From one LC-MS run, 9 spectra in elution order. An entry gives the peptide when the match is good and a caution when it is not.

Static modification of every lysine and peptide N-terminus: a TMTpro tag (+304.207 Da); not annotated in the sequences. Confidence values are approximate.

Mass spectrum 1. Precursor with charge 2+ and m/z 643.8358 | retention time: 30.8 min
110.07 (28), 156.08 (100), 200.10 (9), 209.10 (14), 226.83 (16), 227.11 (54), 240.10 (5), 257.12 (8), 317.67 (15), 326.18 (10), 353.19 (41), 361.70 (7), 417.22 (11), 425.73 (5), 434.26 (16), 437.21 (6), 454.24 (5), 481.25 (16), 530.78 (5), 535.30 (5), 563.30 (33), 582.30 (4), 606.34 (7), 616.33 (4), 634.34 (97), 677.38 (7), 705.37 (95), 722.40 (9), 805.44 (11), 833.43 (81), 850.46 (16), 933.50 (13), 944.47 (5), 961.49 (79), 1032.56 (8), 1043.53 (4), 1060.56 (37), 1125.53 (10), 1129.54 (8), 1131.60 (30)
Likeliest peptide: EEAAQQVAH (prob. 0.99)
Modifications: only the fixed ones; Theoretical neutral mass: 1285.6587 Da; Intensity explained: 82%; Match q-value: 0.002; Measured neutral mass: 1285.657 Da
Marked peaks:
156.08	y1
227.11	y2
326.18	y3
454.24	y4
582.30	y5
434.26	b1
563.30	b2
634.34	b3
705.37	b4
833.43	b5
961.49	b6
1060.56	b7
1131.60	b8
209.10	y2-H2O
437.21	y4-NH3
616.33	b3-H2O
944.47	b6-NH3
1043.53	b7-NH3
535.30	a2
606.34	a3
677.38	a4
805.44	a5
933.50	a6
1032.56	a7
200.10	internal AQ
257.12	internal QQ
110.07	immonium H

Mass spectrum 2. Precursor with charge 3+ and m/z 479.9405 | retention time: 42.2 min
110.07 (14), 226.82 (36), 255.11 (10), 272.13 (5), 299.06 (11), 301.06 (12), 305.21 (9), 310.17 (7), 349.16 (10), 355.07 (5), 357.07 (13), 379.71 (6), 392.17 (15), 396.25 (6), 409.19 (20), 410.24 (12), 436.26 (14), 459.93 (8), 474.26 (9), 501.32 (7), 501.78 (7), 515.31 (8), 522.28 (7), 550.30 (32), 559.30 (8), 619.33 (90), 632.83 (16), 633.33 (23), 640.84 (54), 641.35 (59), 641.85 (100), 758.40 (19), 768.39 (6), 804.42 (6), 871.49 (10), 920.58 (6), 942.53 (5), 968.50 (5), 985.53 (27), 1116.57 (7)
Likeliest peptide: MNIRPLHD[Dehydrated]R (prob. 0.80)
Measured neutral mass: 1436.800 Da
Marked peaks:
272.13	y2
409.19	y3
522.28	y4
619.33	y5
310.17	y5^2
501.78	y8^2
436.26	b1
550.30	b2
410.24	b4^2
515.31	b6^2
255.11	y2-NH3
392.17	y3-NH3
758.40	y6-NH3
379.71	y6-NH3^2
871.49	y7-NH3
985.53	y8-NH3
474.26	p-NH3^3
110.07	immonium H
305.21	cleaved tag

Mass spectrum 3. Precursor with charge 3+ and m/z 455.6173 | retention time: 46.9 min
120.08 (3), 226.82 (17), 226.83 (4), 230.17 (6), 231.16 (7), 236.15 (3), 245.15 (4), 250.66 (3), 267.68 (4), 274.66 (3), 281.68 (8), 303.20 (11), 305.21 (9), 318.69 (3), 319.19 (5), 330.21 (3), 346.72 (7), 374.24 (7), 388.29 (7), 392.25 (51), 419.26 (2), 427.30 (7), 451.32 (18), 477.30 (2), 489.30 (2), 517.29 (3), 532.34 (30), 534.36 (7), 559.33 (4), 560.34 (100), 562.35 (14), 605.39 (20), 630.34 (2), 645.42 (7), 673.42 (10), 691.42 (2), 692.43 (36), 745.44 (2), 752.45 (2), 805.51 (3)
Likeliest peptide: SPAISAT[Dehydrated]K (prob. 0.90)
Modifications: dehydration on T7; Theoretical neutral mass: 1363.8320 Da; Intensity explained: 72%; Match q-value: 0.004; Measured neutral mass: 1363.830 Da
Marked peaks:
451.32	y1
534.36	y2
267.68	y2^2
605.39	y3
303.20	y3^2
692.43	y4
346.72	y4^2
805.51	y5
392.25	b1
489.30	b2
560.34	b3
673.42	b4
532.34	a3
645.42	a4
305.21	cleaved tag

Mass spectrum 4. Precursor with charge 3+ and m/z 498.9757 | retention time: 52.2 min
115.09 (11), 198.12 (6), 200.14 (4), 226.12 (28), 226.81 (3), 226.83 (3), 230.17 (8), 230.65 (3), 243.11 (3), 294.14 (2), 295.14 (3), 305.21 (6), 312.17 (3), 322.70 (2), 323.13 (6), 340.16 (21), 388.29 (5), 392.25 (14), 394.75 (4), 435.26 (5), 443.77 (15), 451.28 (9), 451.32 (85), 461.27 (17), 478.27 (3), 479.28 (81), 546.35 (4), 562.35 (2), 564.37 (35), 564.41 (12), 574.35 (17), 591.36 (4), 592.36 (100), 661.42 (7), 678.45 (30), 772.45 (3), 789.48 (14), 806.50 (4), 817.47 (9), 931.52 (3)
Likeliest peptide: SSIPQNIK (prob. 0.99)
Modifications: only the fixed ones; Theoretical neutral mass: 1493.9063 Da; Intensity explained: 87%; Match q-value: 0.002; Measured neutral mass: 1493.905 Da
Marked peaks:
451.32	y1
564.41	y2
678.45	y3
806.50	y4
392.25	b1
479.28	b2
592.36	b3
817.47	b5
931.52	b6
661.42	y3-NH3
789.48	y4-NH3
443.77	y5-NH3^2
461.27	b2-H2O
574.35	b3-H2O
451.28	a2
564.37	a3
198.12	internal PQ-CO
226.12	internal PQ
243.11	internal QN
340.16	internal PQN
305.21	cleaved tag

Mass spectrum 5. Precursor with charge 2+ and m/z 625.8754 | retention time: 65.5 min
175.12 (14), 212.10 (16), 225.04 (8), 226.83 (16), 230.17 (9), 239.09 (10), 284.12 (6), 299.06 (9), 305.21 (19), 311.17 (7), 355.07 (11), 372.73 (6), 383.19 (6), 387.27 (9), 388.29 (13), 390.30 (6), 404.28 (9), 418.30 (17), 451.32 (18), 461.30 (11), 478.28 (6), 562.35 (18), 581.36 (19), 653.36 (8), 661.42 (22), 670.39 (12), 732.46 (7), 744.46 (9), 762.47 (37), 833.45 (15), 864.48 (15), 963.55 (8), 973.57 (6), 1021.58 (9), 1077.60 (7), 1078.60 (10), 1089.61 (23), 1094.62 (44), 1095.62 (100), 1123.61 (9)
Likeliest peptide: IYPGQ[Deamidated]VLR (prob. 0.95)
Modifications: deamidation on Q5; Theoretical neutral mass: 1249.7355 Da; Intensity explained: 26%; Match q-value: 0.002; Measured neutral mass: 1249.736 Da
Marked peaks:
175.12	y1
387.27	y3
670.39	y6
833.45	y7
418.30	b1
581.36	b2
864.48	b5
963.55	b6
653.36	y6-NH3
390.30	a1
284.12	internal PGQ[Deamidated]
383.19	internal PGQ[Deamidated]V
305.21	cleaved tag

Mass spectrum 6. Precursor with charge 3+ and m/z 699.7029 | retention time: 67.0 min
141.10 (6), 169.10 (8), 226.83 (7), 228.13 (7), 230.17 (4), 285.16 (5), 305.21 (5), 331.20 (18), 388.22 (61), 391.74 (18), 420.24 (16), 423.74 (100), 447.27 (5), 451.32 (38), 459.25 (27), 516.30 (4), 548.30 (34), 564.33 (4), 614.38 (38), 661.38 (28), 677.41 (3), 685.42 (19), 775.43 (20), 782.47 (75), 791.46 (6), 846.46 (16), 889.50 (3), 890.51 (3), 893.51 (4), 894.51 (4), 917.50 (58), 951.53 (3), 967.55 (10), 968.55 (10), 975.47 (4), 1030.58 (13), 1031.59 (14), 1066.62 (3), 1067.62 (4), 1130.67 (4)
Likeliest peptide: not identified
Measured neutral mass: 2096.087 Da

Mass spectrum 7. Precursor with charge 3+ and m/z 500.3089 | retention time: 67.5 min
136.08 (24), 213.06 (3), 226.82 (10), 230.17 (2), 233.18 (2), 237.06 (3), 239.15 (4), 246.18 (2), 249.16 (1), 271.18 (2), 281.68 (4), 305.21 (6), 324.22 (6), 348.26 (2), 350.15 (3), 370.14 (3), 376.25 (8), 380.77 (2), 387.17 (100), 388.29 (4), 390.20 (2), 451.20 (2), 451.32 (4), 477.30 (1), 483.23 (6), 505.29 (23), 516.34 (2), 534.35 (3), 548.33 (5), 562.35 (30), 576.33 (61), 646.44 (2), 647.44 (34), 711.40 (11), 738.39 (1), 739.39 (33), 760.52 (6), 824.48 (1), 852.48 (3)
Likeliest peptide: AEAYILT[Dehydrated]K (prob. 0.90)
Modifications: dehydration on T7; Theoretical neutral mass: 1497.9052 Da; Intensity explained: 56%; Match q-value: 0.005; Measured neutral mass: 1497.905 Da
Marked peaks:
451.32	y1
534.35	y2
647.44	y3
324.22	y3^2
760.52	y4
380.77	y4^2
376.25	b1
505.29	b2
576.33	b3
739.39	b4
852.48	b5
516.34	y2-H2O
348.26	a1
477.30	a2
548.33	a3
711.40	a4
824.48	a5
136.08	immonium Y
305.21	cleaved tag

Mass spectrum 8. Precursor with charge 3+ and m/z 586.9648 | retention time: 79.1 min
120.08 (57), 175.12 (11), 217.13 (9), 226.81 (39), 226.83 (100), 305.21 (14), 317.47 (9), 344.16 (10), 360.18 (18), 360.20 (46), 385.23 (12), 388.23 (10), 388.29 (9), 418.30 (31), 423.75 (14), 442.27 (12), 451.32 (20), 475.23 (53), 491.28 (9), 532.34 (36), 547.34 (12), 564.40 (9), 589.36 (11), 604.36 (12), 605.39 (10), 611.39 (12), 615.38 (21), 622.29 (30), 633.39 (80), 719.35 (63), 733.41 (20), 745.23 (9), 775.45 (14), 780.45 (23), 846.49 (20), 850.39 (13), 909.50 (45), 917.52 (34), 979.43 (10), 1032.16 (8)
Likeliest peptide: INTFEMPFN[Deamidated]GQR (prob. 0.95)
Modifications: deamidation on N9; Theoretical neutral mass: 1757.8731 Da; Intensity explained: 58%; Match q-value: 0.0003; Measured neutral mass: 1757.873 Da
Marked peaks:
175.12	y1
360.20	y3
475.23	y4
622.29	y5
719.35	y6
360.18	y6^2
850.39	y7
979.43	y8
418.30	b1
532.34	b2
633.39	b3
780.45	b4
909.50	b5
615.38	b3-H2O
605.39	a3
120.08	immonium F
305.21	cleaved tag

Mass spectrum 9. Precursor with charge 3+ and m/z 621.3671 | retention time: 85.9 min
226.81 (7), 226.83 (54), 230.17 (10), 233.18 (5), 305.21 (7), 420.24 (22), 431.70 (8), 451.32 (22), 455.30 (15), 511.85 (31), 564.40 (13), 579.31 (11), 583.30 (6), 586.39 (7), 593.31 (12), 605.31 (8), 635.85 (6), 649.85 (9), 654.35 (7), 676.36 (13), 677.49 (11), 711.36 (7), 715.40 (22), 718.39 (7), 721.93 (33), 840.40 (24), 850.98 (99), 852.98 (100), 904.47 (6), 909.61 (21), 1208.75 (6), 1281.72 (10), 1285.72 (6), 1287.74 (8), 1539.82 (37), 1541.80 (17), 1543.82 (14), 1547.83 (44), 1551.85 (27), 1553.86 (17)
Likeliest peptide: none found
Measured neutral mass: 1861.079 Da

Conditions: The sample was digested using trypsin. Source instrument: Orbitrap Fusion Lumos.